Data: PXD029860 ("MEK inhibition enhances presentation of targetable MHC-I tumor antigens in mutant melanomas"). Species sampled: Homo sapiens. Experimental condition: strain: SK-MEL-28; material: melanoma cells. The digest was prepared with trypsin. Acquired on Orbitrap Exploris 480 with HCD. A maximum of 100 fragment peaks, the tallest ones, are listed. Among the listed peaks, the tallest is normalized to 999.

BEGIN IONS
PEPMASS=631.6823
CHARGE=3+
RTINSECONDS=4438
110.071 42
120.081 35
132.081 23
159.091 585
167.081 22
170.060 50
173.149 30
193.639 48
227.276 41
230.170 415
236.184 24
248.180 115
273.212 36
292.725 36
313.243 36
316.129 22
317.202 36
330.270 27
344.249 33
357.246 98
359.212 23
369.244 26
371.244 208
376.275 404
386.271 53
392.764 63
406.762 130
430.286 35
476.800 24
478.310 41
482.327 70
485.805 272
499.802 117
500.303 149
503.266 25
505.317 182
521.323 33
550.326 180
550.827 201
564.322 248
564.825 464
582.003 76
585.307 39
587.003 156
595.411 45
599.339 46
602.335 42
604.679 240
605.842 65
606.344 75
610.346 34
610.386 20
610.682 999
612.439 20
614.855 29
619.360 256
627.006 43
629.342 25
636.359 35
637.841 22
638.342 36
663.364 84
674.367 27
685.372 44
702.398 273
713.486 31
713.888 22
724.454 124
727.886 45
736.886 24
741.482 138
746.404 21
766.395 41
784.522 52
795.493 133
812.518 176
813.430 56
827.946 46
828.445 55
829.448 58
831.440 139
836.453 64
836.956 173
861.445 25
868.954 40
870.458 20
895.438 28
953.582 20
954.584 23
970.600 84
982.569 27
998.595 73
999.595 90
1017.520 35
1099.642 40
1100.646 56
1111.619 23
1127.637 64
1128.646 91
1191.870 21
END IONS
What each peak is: y(1) +K(+229.16) = 376.275, y(2) +E = 505.317, y(3) +N = 619.360, y(4) +M(+15.99) = 766.395, y(5) +E = 895.438, b(1) +(+229.16)-R = 386.271, b(1)++ = 193.639, b(3) +IL = 612.439, b(4) +E = 741.482, b(4)++ = 371.244, b(5) +A = 812.518, b(5)++ = 406.762, b(6) +W = 998.595, b(6)++ = 499.802, b(7) +E = 1127.637, b(7)++ = 564.322, b(8)++ +M(+15.99) = 637.841, y(3)-NH3 = 602.335, y(4)-CH4SO = 702.398, y(5)-CH4SO = 831.440, y(6)-CH4SO = 1017.520, b(2)-NH3 = 482.327, b(3)-NH3 = 595.411, b(4)-NH3 = 724.454, b(5)-NH3 = 795.493, a(4) = 713.486, a(5) = 784.522, a(6) = 970.600, a(7) = 1099.642, p-CH4SO+++ = 610.346, Imm-W = 159.091, tag ion = 230.170, b(6) isotope = 999.595
Candidate: (+229.16)-RILEAWEM(+15.99)NEK(+229.16)
How sure: 99%
Modifications: a TMT 6/10/11-plex tag on the N-terminus, oxidation on M8 and a TMT 6/10/11-plex tag on K11
Monoisotopic mass: 1892.0232 Da
Precursor error: +1.0 ppm
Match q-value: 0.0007
Source protein: Serine/threonine-protein phosphatase 6 regulatory subunit 3 (PPP6R3, Q5H9R7)
Location: 436-446
Protein's organism: Homo sapiens
Measured neutral mass: 1892.025 Da
Termini: one end was not made by the enzyme
Order taken from the database: none